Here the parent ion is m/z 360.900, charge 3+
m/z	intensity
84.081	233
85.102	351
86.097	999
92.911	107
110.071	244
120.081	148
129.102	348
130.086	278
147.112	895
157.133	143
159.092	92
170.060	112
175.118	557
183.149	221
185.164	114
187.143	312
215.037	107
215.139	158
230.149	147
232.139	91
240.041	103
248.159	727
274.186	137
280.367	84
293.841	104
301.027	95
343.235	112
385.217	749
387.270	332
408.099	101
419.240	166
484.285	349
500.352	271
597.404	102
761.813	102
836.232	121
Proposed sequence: RLDVPLIVR
Probability correct: 99%
Elemental formula: C49H89N15O12 | Theoretical neutral mass: 1079.6815 Da | Matched intensity: 38% | Bonds covered: 6 of 8 | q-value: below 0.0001 | Source protein: tRNA(Ile)-lysidine synthase (tilS, A0A0K2GB77) | Location: 95-103 | Taxon: Nitrospira moscoviensis | Precursor neutral mass: 1079.678 Da
Fragment ions:
175.12	y1
274.19	y2
387.27	y3
500.35	y4
597.40	y5
385.22	b3
484.29	b4
86.10	immonium L/I

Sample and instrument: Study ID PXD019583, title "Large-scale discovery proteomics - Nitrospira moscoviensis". Sample species: Nitrospira moscoviensis. Experimental condition: run type: fraction series; strain: M-1; genome: NZ_CP011801.1; material: cells; medium: NOB mineral salts medium with nitrite; setting: membrane bioreactor, steady state; extract: soluble protein fraction, high pH reversed-phase fractionated; fraction: high pH fraction 6. Protein cleavage by trypsin. Measurements were performed with Q Exactive as the instrument.